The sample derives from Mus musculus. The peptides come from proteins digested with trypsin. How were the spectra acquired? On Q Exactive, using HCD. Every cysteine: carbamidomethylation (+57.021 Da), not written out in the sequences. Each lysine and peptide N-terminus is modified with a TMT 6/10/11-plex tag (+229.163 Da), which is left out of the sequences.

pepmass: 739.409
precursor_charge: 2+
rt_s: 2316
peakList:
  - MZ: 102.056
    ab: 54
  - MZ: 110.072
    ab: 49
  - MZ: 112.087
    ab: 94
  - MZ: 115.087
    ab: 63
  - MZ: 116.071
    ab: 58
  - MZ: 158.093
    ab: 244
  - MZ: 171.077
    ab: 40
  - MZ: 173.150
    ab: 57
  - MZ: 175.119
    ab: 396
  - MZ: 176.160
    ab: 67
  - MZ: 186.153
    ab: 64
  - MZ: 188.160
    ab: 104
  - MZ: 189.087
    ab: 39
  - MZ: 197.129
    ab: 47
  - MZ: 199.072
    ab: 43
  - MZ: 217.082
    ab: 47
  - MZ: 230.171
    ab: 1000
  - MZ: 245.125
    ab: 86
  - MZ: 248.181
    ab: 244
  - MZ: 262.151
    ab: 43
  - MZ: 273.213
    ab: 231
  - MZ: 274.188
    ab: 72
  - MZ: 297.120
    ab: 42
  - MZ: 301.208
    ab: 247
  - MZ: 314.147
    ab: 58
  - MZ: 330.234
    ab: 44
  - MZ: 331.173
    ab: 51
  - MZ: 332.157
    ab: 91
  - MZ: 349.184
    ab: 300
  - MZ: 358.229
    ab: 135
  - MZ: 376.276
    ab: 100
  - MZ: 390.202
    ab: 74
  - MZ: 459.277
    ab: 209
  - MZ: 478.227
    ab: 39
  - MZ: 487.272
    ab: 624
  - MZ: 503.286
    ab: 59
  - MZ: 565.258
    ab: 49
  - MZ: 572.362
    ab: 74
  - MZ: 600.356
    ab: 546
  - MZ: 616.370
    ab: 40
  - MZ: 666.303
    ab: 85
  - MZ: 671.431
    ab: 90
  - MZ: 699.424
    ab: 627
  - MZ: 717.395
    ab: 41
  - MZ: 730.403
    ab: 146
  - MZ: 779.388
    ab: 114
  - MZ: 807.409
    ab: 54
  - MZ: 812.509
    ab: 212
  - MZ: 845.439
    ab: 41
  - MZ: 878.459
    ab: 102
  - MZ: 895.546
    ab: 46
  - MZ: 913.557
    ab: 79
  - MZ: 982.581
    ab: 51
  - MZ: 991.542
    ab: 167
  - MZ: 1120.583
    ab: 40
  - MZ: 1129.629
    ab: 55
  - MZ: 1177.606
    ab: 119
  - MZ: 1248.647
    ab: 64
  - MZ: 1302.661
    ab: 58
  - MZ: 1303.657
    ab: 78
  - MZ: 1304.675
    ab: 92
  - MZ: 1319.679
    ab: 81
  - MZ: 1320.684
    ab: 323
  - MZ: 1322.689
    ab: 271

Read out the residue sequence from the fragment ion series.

The precursor m/z of 739.409 at charge 2+ translates to a neutral mass of 1476.803 Da.

With water plus a proton (19.018) as the starting point, the y ladder from the C-terminus reads:
y1 175.119: +156.101 = R
y2 262.151: +87.032 = S
y3 349.184: +87.033 = S
y4 478.227: +129.043 = E
y5 565.258: +87.031 = S
y6 666.303: +101.045 = T
y7 779.388: +113.085 = L/I
y8 878.459: +99.071 = V
y9 991.542: +113.083 = L/I
y10 1120.583: +129.041 = E
y11 1177.606: +57.023 = G
Between the last y ion and the whole peptide (MH+): 300.20 = A with the terminal +229.16

b series, read from the N-terminus, beginning at a proton (1.007):
b1 301.208: +300.201 = A with the terminal +229.16
b2 358.229: +57.021 = G
b3 487.272: +129.043 = E
b4 600.356: +113.084 = L/I
b5 699.424: +99.068 = V
b6 812.509: +113.085 = L/I
b7 913.557: +101.048 = T
b9 1129.629: +216.072 = a gap, perhaps D + T, or E + S
Gap from the last b ion to MH+ - H2O: 330.17 = a stretch of undetermined residues

Result: AGELVLTSESSR, 1476.799 Da (calculated). Caveat: nothing in these steps tells L from I.

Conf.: confident, 99%
Explained peaks: 175.119 y1; 262.151 y2; 349.184 y3; 478.227 y4; 565.258 y5; 666.303 y6; 779.388 y7; 390.202 y7++; 878.459 y8; 991.542 y9; 1120.583 y10; 1177.606 y11; 301.208 b1; 358.229 b2; 487.272 b3; 600.356 b4; 699.424 b5; 812.509 b6; 913.557 b7; 1129.629 b9; 158.093 y1-NH3; 245.125 y2-NH3; 331.173 y3-H2O; 332.157 y3-NH3; 895.546 b7-H2O; 982.581 b8-H2O; 273.213 a1; 330.234 a2; 459.277 a3; 572.362 a4; 671.431 a5; 730.403 precursor-H2O++; 171.077 int(TS-H2O); 189.087 int(TS); 199.072 int(SE-H2O); 217.082 int(SE); 102.056 immonium E; 112.087 immonium R-NH3; 230.171 whole tag